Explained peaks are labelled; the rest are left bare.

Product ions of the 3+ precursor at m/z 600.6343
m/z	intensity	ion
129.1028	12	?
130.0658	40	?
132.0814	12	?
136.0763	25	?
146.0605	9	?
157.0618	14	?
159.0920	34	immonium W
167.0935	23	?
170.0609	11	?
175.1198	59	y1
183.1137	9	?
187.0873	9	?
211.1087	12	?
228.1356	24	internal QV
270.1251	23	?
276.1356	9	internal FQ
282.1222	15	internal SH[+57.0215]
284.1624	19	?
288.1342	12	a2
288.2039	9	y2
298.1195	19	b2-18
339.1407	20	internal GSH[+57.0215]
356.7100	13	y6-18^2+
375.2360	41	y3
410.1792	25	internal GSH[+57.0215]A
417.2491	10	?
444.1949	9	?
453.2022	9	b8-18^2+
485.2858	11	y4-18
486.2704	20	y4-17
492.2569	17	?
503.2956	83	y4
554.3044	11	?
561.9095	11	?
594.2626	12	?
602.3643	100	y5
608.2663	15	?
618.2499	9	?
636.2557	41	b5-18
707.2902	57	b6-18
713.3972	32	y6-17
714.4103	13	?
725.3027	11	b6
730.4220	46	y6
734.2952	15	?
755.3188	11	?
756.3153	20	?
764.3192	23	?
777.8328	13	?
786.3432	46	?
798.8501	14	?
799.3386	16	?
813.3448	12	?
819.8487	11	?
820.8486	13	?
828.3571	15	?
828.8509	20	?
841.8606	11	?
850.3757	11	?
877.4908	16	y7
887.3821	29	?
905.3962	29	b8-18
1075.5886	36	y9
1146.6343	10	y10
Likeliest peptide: EWGSH[+57.0215]APTFQVQSIR (60%); else [+57.0215]-EWGSHAPTFQVQSIR (5%)
Observed mass: 1798.881 Da

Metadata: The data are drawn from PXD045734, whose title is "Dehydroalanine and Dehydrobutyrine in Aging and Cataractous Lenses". Biological source: Homo sapiens. Proteolytic enzyme: trypsin. Instrument: Q Exactive, HCD.